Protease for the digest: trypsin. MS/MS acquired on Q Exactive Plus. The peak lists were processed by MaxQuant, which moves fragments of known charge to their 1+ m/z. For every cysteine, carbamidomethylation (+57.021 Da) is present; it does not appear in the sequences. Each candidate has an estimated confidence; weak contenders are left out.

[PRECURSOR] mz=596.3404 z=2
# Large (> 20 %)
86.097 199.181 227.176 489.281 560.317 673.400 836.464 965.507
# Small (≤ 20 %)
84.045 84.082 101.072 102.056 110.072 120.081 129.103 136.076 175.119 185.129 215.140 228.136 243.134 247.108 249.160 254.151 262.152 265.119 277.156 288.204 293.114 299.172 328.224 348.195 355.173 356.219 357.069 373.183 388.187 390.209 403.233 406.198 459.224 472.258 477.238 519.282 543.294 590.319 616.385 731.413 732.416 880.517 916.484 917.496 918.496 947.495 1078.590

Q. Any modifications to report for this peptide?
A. No, none to report.

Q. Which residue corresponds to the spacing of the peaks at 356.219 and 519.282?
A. The difference is 163.063, which corresponds to tyrosine (Y), residue mass 163.063.

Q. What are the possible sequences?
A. ILEYLAVQSR
Est. probability: 99%

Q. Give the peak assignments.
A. 84.045 [immonium E-18]; 86.097 [immonium L/I]; 101.072 [immonium Q]; 102.056 [immonium E]; 136.076 [immonium Y]; 175.119 [y1]; 185.129 [LA internal]; 199.181 [a2]; 215.140 [LE-28 internal]; 227.176 [b2]; 228.136 [VQ internal]; 243.134 [LE internal]; 249.160 [YL-28 internal]; 262.152 [y2]; 265.119 [EY-28 internal]; 277.156 [YL internal]; 293.114 [EY internal]; 299.172 [AVQ internal]; 328.224 [a3]; 348.195 [YLA internal]; 356.219 [b3]; 373.183 [y3-17]; 388.187 [LEY-18 internal]; 390.209 [y3]; 406.198 [LEY internal]; 477.238 [EYLA internal]; 489.281 [y4]; 519.282 [b4]; 543.294 [y5-17]; 560.317 [y5]; 673.400 [y6]; 836.464 [y7]; 947.495 [y8-18]; 965.507 [y8]; 1078.590 [y9]

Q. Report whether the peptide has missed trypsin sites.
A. Missed cleavages: none.

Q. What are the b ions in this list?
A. b2, b3 and b4.

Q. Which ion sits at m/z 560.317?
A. The peak at m/z 560.317 is the ion y5, which here means the last 5 residues (AVQSR), charge 1+.